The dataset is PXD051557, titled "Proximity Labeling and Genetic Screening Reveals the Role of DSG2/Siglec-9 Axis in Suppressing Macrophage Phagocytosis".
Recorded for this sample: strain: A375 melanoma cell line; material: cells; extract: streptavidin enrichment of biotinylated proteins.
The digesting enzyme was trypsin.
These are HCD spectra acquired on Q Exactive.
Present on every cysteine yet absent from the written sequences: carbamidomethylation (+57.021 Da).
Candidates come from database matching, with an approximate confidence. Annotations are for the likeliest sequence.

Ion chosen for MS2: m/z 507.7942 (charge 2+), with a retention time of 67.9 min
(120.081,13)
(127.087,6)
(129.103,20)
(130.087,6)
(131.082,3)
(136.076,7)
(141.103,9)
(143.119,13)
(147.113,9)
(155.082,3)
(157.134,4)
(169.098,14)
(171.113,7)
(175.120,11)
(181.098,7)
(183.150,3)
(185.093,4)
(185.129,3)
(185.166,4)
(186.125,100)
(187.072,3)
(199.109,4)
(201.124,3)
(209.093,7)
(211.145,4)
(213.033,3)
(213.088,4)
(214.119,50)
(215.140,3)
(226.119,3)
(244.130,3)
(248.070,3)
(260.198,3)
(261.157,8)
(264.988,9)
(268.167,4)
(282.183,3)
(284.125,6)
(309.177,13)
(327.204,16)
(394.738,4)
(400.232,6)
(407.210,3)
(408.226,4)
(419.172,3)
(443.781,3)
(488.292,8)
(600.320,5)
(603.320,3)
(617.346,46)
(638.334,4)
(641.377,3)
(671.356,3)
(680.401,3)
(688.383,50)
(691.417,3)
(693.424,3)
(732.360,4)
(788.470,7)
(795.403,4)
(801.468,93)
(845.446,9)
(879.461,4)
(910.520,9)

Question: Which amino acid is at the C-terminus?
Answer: It is arginine (R).

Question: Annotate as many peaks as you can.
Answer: y1 = 175.120; y3 = 407.210; y5 = 617.346; y5^2 = 309.177; y6 = 688.383; y7 = 801.468; b2 = 214.119; b3 = 327.204; y5-17 = 600.320; y6-17 = 671.356; a2 = 186.125; internal AP-28 = 141.103; internal IA-28 = 157.134; internal AP = 169.098; internal PL-28 = 183.150; internal IA = 185.129; internal PL = 211.145; internal IAP = 282.183

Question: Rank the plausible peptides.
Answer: {"NVIAPLMTR": 0.99}

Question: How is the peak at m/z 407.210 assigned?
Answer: The ion at m/z 407.210 is y3, corresponding to the last 3 residues (MTR), charge 1+.

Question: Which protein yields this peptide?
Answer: Procollagen-lysine,2-oxoglutarate 5-dioxygenase 1 (PLOD1, Q02809), residues 402 to 410.

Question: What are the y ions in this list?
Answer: y1, y3, y5, y6 and y7.

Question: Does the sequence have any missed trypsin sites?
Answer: None were missed.